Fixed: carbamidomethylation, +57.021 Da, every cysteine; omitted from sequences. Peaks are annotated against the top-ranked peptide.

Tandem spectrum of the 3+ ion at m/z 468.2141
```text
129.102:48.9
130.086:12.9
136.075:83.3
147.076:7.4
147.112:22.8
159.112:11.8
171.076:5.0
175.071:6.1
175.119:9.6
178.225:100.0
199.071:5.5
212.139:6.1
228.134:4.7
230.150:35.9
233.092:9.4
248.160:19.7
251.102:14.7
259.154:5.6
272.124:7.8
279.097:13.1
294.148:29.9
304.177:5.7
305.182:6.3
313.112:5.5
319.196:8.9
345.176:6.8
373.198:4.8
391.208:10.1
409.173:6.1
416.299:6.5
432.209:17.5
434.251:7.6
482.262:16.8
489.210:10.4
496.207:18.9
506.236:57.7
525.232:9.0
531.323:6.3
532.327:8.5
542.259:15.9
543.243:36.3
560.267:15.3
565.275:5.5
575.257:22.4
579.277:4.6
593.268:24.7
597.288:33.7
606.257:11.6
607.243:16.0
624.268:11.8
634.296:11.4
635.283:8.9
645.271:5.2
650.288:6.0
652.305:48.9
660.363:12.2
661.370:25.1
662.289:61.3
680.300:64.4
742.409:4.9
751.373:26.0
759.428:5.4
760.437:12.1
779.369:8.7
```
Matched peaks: {"y1+": 147.11, "y2+": 294.15, "y3+": 409.17, "y4+": 496.21, "y5+": 624.27, "b2+": 304.18, "b3+": 391.21, "b4+": 506.24, "b5+": 593.27, "b6+": 680.30, "b7+": 779.37, "y1-H2O+": 129.10, "y1-NH3+": 130.09, "y2-CH4SO+": 230.15, "y3-CH4SO+": 345.18, "y4-CH4SO+": 432.21, "y5-CH4SO+": 560.27, "y5-H2O+": 606.26, "y5-NH3+": 607.24, "b3-H2O+": 373.20, "b4-NH3+": 489.21, "b5-H2O+": 575.26, "b6-H2O+": 662.29, "a5+": 565.28, "a6+": 652.31, "a7+": 751.37}
Call: RFSDSSVQSDM(+15.99)K [almost certain]
PTMs: oxidation on M11; Explained intensity: 52%; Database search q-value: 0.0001; Neutral mass: 1401.620 Da

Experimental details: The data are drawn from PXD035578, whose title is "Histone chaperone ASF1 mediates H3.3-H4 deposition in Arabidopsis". The analysed material came from Arabidopsis thaliana. Experimental condition: strain: Col-0; method: IP-MS, 140 min gradient, Orbitrap. Enzyme used for proteolysis: trypsin. MS/MS fragmentation: HCD.